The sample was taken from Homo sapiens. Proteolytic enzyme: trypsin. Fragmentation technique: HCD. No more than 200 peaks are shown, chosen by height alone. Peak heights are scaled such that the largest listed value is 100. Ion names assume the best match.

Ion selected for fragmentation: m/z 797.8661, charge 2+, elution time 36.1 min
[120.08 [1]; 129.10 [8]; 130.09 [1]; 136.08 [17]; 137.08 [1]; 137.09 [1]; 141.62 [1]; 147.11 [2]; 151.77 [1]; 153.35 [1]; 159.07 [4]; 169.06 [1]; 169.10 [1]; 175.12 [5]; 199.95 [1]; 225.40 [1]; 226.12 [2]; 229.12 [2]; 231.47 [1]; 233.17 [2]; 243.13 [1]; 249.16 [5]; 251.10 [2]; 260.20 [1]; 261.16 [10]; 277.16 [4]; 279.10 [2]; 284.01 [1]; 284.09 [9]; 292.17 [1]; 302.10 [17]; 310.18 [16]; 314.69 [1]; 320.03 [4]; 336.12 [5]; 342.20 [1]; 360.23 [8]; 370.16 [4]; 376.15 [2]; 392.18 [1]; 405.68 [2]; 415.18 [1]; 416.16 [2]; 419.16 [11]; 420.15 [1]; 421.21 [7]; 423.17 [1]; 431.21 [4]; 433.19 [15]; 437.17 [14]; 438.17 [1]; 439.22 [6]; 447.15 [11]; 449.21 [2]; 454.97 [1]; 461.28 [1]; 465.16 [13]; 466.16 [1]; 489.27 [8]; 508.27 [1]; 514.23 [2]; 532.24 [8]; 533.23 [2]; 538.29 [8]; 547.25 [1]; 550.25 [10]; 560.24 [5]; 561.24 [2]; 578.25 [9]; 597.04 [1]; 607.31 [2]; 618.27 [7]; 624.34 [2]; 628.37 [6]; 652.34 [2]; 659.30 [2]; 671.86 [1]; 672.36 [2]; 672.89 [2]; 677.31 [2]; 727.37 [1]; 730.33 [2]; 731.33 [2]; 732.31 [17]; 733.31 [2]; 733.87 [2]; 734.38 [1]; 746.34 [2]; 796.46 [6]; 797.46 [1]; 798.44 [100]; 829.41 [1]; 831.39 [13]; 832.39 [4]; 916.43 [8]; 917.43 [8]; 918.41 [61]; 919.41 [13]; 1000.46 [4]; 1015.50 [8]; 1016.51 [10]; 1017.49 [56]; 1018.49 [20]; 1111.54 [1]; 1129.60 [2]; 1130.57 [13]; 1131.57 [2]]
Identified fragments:
175.12: y1 +R
618.27: y5
732.31: y6 +N
831.39: y7 +V
918.41: y8 +S
1017.49: y9 +V
1130.57: y10 +I
302.10: b3 +EGD
465.16: b4 +Y
578.25: b5 +I
677.31: b6 +V
415.18: y3-NH3
1000.46: y9-NH3
169.06: b2-H2O
284.09: b3-H2O
447.15: b4-H2O
560.24: b5-H2O
659.30: b6-H2O
746.34: b7-H2O
437.17: a4
550.25: a5
249.16: int. YI-CO
251.10: int. DY-CO
277.16: int. YI
279.10: int. DY
336.12: int. GDY
392.18: int. DYI
449.21: int. GDYI
136.08: immonium Y
137.08: immonium Y iso1
438.17: a4 iso1
466.16: b4 iso1
561.24: b5-H2O iso1
733.31: y6 iso1
832.39: y7 iso1
919.41: y8 iso1
1018.49: y9 iso1
1131.57: y10 iso1
Best candidate: EGDYIVSVNGQ[+0.9840]PC[+57.0215]R (90%); or EGDYIVSVN[+0.9840]GQPC[+57.0215]R (10%)
Elemental formula: C66H103N19O25S
Matched intensity: 52%
Backbone bonds with an ion: 8 of 13
Taxon: Homo sapiens
Order not fixed by the main ion series: E1-D3, G10-C13